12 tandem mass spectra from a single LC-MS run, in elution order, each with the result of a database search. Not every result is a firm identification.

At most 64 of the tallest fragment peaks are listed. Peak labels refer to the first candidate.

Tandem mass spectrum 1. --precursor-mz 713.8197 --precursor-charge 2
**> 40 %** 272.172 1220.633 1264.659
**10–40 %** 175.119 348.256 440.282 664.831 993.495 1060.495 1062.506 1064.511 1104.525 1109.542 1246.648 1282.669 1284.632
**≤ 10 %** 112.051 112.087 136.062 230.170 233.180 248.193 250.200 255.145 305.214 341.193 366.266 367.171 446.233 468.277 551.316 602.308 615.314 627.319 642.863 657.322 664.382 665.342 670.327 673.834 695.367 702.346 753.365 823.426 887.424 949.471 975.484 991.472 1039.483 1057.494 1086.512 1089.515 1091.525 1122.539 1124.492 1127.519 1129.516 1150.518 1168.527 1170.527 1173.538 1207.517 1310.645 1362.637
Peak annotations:
y1 +R 175.12
y2 +P 272.17
b1 +[TMTpro]-Y 468.28
b2 +M[Oxidation] 615.31
b3 +S 702.35
b5 +GQ 887.42
y2-NH3 255.15
y3-H3PO4 341.19
y6-H3PO4 627.32
b2-CH4SO 551.32
b4-CH4SO 695.37
b5-CH4SO 823.43
b7-H3PO4 1057.49
a1 440.28
precursor-H3PO4^2+ 664.83
R-NH3 immonium 112.09
cleaved tag 305.21
Best candidate: [TMTpro]-YM[Oxidation]SGQTS[Phospho]PR, secure
Intensity explained: 23%; Cleavages seen: 6 of 8; Measured neutral mass: 1425.625 Da

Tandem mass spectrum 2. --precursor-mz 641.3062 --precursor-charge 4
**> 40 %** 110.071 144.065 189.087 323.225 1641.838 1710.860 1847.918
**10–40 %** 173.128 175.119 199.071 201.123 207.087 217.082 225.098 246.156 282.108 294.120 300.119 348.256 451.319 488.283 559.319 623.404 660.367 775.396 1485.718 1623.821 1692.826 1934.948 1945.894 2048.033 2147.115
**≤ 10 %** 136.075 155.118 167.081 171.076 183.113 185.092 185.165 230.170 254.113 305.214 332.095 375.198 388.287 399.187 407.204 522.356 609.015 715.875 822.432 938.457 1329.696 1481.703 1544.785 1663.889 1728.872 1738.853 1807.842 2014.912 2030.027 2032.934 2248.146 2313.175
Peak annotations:
y1 +R 175.12
y2 +A 246.16
y3 +E 375.20
y4 +L 488.28
y5 +A 559.32
y6 +T 660.37
y7 +D 775.40
y8 +Y 938.46
H immonium 110.07
Y immonium 136.08
cleaved tag 305.21
Best candidate: [TMTpro]-DT[Phospho]TVISHSPNTSYDTALEAR, outside chance / [TMTpro]-DTT[Phospho]VISHSPNTSYDTALEAR, outside chance / [TMTpro]-DTTVISHS[Phospho]PNTSYDTALEAR, outside chance / [TMTpro]-DTTVISHSPNTSY[Phospho]DTALEAR, outside chance
Measured neutral mass: 2561.196 Da

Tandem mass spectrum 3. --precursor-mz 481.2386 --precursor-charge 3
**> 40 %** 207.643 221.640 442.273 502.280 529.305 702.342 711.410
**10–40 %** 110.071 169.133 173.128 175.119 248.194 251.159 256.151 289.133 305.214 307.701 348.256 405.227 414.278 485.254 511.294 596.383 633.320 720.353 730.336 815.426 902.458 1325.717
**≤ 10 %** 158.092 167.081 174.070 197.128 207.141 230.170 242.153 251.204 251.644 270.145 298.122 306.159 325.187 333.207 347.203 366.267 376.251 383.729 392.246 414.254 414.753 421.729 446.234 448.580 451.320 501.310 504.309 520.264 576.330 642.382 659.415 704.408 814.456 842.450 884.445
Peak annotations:
y1 +R 175.12
y2 +M 306.16
y3 +V 405.23
y4 +P 502.28
y4^2+ 251.64
y5 +M 633.32
b1 +[TMTpro]-H 442.27
b1^2+ 221.64
b2 +S 529.31
b3 +I 642.38
y1-NH3 158.09
y2-NH3 289.13
y4-NH3 485.25
y6-H3PO4 702.34
y7-H3PO4 815.43
y8-H3PO4 902.46
b2-H2O 511.29
b2-H2O^2+ 256.15
b4-H3PO4 711.41
b5-H3PO4 842.45
b5-H3PO4^2+ 421.73
a1 414.28
a2 501.31
precursor-H3PO4^3+ 448.58
int(PV-CO) 169.13
int(PV) 197.13
H immonium 110.07
cleaved tag 305.21
Best candidate: [TMTpro]-HSIS[Phospho]MPVMR, secure
Intensity explained: 68%; Cleavages seen: 8 of 8; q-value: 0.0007; Measured neutral mass: 1440.694 Da

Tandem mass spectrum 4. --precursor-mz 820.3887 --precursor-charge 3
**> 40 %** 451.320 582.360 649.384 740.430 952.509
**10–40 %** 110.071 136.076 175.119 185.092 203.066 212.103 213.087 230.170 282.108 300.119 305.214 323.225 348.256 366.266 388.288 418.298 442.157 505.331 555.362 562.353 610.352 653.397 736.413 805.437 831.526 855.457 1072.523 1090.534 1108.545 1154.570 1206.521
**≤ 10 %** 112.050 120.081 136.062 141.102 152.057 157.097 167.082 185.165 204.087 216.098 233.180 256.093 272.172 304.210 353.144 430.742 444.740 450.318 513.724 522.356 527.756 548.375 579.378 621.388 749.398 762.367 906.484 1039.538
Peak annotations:
y1 +K[TMTpro] 451.32
y2 +M 582.36
y3 +A 653.40
y4 +S 740.43
y5 +D 855.46
y6 +P 952.51
y7 +S 1039.54
y8 +D 1154.57
b1 +[TMTpro]-L 418.30
b2 +S 505.33
b3 +G 562.35
b4 +S 649.38
b5 +S 736.41
b9 1206.52
b6-H3PO4 805.44
b7-H3PO4 906.48
b9-H3PO4 1108.55
a4 621.39
int(SP-CO) 157.10
int(SP-H2O) 167.08
int(SP) 185.09
int(SD) 203.07
int(PD) 213.09
int(DSP-H2O) 282.11
int(DSP) 300.12
cleaved tag 305.21
Best candidate: [TMTpro]-LSGSSS[Phospho]TSDVDSPDSAMK[TMTpro], uncertain / [TMTpro]-LSGSSSTS[Phospho]DVDSPDSAMK[TMTpro], outside chance / [TMTpro]-LSGSSST[Phospho]SDVDSPDSAMK[TMTpro], outside chance
Measured neutral mass: 2458.144 Da

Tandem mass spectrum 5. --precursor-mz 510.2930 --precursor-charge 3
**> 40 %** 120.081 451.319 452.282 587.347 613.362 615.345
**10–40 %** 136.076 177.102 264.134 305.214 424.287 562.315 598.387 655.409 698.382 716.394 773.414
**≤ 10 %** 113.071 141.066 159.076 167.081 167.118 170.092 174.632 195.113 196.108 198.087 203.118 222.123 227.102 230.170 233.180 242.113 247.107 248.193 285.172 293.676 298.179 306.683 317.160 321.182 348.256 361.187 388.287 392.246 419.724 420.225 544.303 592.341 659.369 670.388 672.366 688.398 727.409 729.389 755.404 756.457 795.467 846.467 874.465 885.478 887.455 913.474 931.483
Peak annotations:
y1 +K[TMTpro] 451.32
y2 +F 598.39
y3 +G 655.41
y4 +T 756.46
b1 +[TMTpro]-F 452.28
b2 +Y 615.35
b3 +T 716.39
b4 +G 773.41
b5 +T 874.47
b6 +G 931.48
y5-H2O 795.47
b3-H2O 698.38
b4-H2O 755.40
b6-H2O 913.47
a1 424.29
a2 587.35
a3 688.40
a5 846.47
int(TG-H2O) 141.07
int(TG) 159.08
F immonium 120.08
Y immonium 136.08
cleaved tag 305.21
Best candidate: [TMTpro]-FYTGTGFK[TMTpro], secure
Intensity explained: 72%; Cleavages seen: 7 of 7; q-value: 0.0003; Measured neutral mass: 1527.857 Da

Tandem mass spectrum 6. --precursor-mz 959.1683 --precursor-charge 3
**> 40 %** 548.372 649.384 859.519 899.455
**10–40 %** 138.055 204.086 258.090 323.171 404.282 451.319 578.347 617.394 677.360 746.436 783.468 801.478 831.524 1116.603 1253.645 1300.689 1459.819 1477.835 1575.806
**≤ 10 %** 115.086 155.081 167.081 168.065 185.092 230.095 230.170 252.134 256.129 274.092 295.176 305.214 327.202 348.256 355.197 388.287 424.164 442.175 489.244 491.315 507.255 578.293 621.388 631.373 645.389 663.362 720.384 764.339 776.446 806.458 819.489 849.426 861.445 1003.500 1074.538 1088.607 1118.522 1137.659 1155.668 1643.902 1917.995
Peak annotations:
y1 +K[TMTpro] 451.32
y2 +P 548.37
y5 +PSS[Phospho] 899.46
y9 1253.65
y13 1575.81
b1 +[TMTpro]-V 404.28
b2 +S 491.32
b3 +S 578.35
b4 +A 649.38
b5 +P 746.44
b6 +I 859.52
b8 +PC[Carbamidomethyl] 1116.60
b10 +PS 1300.69
y3-H3PO4 617.39
y5-H3PO4 801.48
y9-H3PO4 1155.67
y13-H3PO4 1477.84
b4-H2O 631.37
a4 621.39
a6 831.52
a8 1088.61
int(PG) 155.08
int(PS-H2O) 167.08
int(PS) 185.09
int(PC[Carbamidomethyl]-CO) 230.10
int(PGP) 252.13
int(SAP) 256.13
int(PC[Carbamidomethyl]) 258.09
int(PGPA) 323.17
int(PSAV) 355.20
int(PC[Carbamidomethyl]PS) 442.18
int(PSPGPA) 507.26
cleaved tag 305.21
Best candidate: [TMTpro]-VSSAPIPC[Carbamidomethyl]PSPGPAPSAVPSS[Phospho]PK[TMTpro], secure
Intensity explained: 73%; Cleavages seen: 12 of 22; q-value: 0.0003; Measured neutral mass: 2874.483 Da

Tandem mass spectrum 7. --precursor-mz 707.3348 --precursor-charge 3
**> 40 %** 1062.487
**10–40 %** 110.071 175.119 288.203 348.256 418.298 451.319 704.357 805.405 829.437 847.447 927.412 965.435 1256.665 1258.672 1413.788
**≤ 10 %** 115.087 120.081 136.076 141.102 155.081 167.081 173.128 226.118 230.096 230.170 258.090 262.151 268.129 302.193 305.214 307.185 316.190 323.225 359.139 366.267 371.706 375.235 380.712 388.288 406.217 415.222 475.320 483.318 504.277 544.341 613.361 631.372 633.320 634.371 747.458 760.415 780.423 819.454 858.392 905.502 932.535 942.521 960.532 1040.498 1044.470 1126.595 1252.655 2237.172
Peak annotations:
y1 +R 175.12
y2 +S 262.15
y3 +L 375.24
y4 +E 504.28
y5 +E 633.32
y6 +A 704.36
y7 +T 805.41
y8 +C[Carbamidomethyl] 965.44
y9 +P 1062.49
b1 +[TMTpro]-L 418.30
b2 +G 475.32
b5 +S[Phospho]SE 858.39
y9-H2O 1044.47
b3-H3PO4 544.34
b4-H3PO4 631.37
b5-H3PO4 760.42
b6-H3PO4 847.45
b6-H2O 927.41
b7-H3PO4 960.53
b7-H2O 1040.50
int(PC[Carbamidomethyl]-CO) 230.10
int(PC[Carbamidomethyl]) 258.09
int(PC[Carbamidomethyl]T) 359.14
cleaved tag 305.21
Best candidate: [TMTpro]-LGS[Phospho]SESLPC[Carbamidomethyl]TAEELSR, favoured / [TMTpro]-LGSS[Phospho]ESLPC[Carbamidomethyl]TAEELSR, outside chance
Measured neutral mass: 2118.983 Da
Likely co-fragmented peptide: [TMTpro]-ITDLYTDLR (2+, m/z 707.40): y2 288.20, b3 634.37, b4 747.46, y6 780.42, b7 1126.60

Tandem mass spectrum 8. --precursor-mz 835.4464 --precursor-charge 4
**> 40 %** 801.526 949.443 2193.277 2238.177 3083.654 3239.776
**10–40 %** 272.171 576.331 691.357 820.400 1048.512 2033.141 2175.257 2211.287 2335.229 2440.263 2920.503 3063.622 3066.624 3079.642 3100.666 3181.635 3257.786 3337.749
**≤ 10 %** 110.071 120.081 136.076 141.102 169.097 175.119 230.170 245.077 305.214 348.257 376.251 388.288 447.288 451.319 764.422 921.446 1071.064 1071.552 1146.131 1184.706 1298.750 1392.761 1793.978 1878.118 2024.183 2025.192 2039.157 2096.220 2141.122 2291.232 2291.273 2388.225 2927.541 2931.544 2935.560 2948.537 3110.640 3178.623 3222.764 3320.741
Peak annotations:
y1 +R 175.12
y2 +P 272.17
y4 +PK[TMTpro] 801.53
y15^2+ 1146.13
y15^3+ 764.42
b1 +[TMTpro]-A 376.25
b2 +A 447.29
b3 +E 576.33
b4 +D 691.36
b5 +E 820.40
b6 +E 949.44
b7 +V 1048.51
y9-H3PO4 1184.71
y10-H3PO4 1298.75
y12-H3PO4 1878.12
y13-H3PO4 2025.19
y14-H3PO4 2096.22
y15-H3PO4 2193.28
b18-H3PO4 2440.26
a1 348.26
a6 921.45
int(PA-CO) 141.10
int(PA) 169.10
int(ED) 245.08
F immonium 120.08
cleaved tag 305.21
Best candidate: [TMTpro]-AAEDEEVPAFFK[TMTpro]NLGSGS[Phospho]PK[TMTpro]PR, favoured / [TMTpro]-AAEDEEVPAFFK[TMTpro]NLGS[Phospho]GSPK[TMTpro]PR, outside chance
Measured neutral mass: 3337.756 Da

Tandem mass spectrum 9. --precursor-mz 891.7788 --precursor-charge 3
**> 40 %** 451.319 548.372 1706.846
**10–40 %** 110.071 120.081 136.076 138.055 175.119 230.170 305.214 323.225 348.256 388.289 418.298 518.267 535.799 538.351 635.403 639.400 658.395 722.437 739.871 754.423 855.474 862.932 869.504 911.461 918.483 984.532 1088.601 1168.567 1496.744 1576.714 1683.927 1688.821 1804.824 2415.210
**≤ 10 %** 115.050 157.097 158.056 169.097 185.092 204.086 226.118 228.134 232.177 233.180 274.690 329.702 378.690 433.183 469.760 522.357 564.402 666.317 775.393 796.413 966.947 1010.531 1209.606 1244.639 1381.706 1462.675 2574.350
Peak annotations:
y1 +K[TMTpro] 451.32
y2 +P 548.37
y2^2+ 274.69
y3 +S 635.40
y4 +S 722.44
y5 +F 869.50
y6 +D 984.53
b3^2+ +[TMTpro]-QRS[Phospho] 378.69
b7 1168.57
b8^2+ +Y 666.32
b9 +M 1462.68
b10 +N 1576.71
b12 +LD 1804.82
b3-H3PO4 658.40
b3-H3PO4^2+ 329.70
b6-H2O^2+ 518.27
b7-H3PO4^2+ 535.80
b10-H3PO4^2+ 739.87
b11-H3PO4^2+ 796.41
b12-H3PO4 1706.85
int(SP-CO) 157.10
int(SP) 185.09
int(NL) 228.13
F immonium 120.08
Y immonium 136.08
cleaved tag 305.21
Best candidate: [TMTpro]-QRS[Phospho]PLSDYMNLDFSSPK[TMTpro], secure
Intensity explained: 59%; Cleavages seen: 11 of 16; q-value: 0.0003; Measured neutral mass: 2672.315 Da

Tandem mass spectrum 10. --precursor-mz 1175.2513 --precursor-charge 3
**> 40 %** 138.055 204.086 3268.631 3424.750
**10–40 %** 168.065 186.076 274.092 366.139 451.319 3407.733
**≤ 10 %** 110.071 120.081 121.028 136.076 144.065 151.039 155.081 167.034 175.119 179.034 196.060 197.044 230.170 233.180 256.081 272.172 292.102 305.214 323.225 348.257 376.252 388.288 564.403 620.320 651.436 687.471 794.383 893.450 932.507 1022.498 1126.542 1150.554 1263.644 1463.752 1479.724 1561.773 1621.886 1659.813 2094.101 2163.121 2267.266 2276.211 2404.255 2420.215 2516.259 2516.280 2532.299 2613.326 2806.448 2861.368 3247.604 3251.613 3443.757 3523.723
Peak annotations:
y1 +K[TMTpro] 451.32
y2 +I 564.40
y3 +S 651.44
y11 1621.89
y13^2+ +IE 932.51
y15 +TE 2094.10
b1 +[TMTpro]-A 376.25
b3 +ED 620.32
b5 +SS 794.38
b6 +V 893.45
b7 +E 1022.50
b8 +Q 1150.55
b9 +L 1263.64
y16-H3PO4 2163.12
y17-H3PO4 2276.21
y18-H3PO4 2404.26
y22-H3PO4 2806.45
a1 348.26
precursor 3523.72
cleaved tag 305.21
Best candidate: [TMTpro]-AEDSSVEQLS[Phospho]TEIEPSREESWVSIK[TMTpro], probable / [TMTpro]-AEDSSVEQLST[Phospho]EIEPSREESWVSIK[TMTpro], outside chance
Intensity explained: 16%; Cleavages seen: 13 of 24; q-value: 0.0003; Measured neutral mass: 3522.732 Da

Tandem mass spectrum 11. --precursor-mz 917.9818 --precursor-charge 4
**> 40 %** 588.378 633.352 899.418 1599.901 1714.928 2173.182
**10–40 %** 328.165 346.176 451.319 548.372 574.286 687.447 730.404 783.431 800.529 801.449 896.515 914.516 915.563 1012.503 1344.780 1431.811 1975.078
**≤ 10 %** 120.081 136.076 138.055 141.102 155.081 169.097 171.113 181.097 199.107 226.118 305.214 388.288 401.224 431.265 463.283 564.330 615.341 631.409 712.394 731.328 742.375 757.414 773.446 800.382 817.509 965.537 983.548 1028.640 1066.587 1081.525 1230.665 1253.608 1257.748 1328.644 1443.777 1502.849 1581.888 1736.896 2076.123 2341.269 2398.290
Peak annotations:
y1 +K[TMTpro] 451.32
y2 +H 588.38
y3 +V 687.45
y4 +L 800.53
y5 +D 915.56
y6 +L 1028.64
y8 +TQ 1257.75
y9 +S 1344.78
y10 +S 1431.81
y11 +A 1502.85
y12 +P 1599.90
y13 +D 1714.93
y14^2+ +I 914.52
y15 +F 1975.08
y16 +T 2076.12
y17 +P 2173.18
y19 +PA 2341.27
y20 +G 2398.29
b2 +[TMTpro]-SA 463.28
b3 +T 564.33
b4 +S[Phospho] 731.33
b6 +PA 899.42
b7 +L 1012.50
b11 1328.64
y12-H2O 1581.89
b4-H3PO4 633.35
b5-H3PO4 730.40
b6-H3PO4 801.45
b8-H2O 1081.53
b10-H2O 1253.61
b11-H3PO4 1230.67
int(PA-CO) 141.10
int(GP) 155.08
int(PA) 169.10
int(PT-CO) 171.11
int(PT-H2O) 181.10
int(PT) 199.11
int(AGP) 226.12
int(PTF-H2O) 328.17
int(PTF) 346.18
int(PTFID) 574.29
F immonium 120.08
cleaved tag 305.21
Best candidate: [TMTpro]-SATS[Phospho]PALSTAGPAPTFIDPASSTQLDLVHK[TMTpro], secure
Intensity explained: 81%; Cleavages seen: 23 of 29; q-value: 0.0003; Measured neutral mass: 3667.898 Da

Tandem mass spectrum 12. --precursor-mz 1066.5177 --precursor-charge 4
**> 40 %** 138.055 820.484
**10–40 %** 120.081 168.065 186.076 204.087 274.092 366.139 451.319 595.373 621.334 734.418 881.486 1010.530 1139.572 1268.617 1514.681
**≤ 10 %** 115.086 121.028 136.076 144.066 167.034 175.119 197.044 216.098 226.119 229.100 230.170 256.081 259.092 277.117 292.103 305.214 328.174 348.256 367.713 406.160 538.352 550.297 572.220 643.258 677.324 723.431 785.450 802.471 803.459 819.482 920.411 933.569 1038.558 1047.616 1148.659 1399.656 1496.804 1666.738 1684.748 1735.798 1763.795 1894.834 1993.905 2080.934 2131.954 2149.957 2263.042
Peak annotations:
y1 +K[TMTpro] 451.32
y2 +S 538.35
y3 +G 595.37
y4 +Q 723.43
y5 +P 820.48
y6 +L 933.57
y7 +N 1047.62
y8 +T 1148.66
y11 +ANY 1496.80
b2 +[TMTpro]-NM 550.30
b3 +A 621.33
b4 +L 734.42
b5 +F 881.49
b6 +E 1010.53
b7 +E 1139.57
b8 +E 1268.62
b9 +M 1399.66
b10 +D 1514.68
y5-H2O 802.47
y5-NH3 803.46
b12-H3PO4 1684.75
int(TN) 216.10
int(PQ) 226.12
int(PM) 229.10
int(EE) 259.09
int(FE) 277.12
int(FEE) 406.16
F immonium 120.08
Y immonium 136.08
cleaved tag 305.21
Best candidate: [TMTpro]-NMALFEEEMDTS[Phospho]PMVSSLLSGLANYTNLPQGSK[TMTpro], favoured / [TMTpro]-NMALFEEEMDT[Phospho]SPMVSSLLSGLANYTNLPQGSK[TMTpro], outside chance / [TMTpro]-NMALFEEEMDTSPMVS[Phospho]SLLSGLANYTNLPQGSK[TMTpro], outside chance / [TMTpro]-NMALFEEEMDTSPMVSS[Phospho]LLSGLANYTNLPQGSK[TMTpro], outside chance
Measured neutral mass: 4262.042 Da

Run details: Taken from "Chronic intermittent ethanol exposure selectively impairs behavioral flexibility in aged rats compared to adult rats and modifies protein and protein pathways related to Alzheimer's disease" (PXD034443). Organism(s): Rattus norvegicus. The sample: material: hippocampus; time: aged (70 weeks old at start); extract: phosphopeptide enrichment; tmt mix: ethanol gavage and water gavage rats; fraction: 5. Enzymatic digestion was performed using trypsin. Data were collected on Q Exactive HF.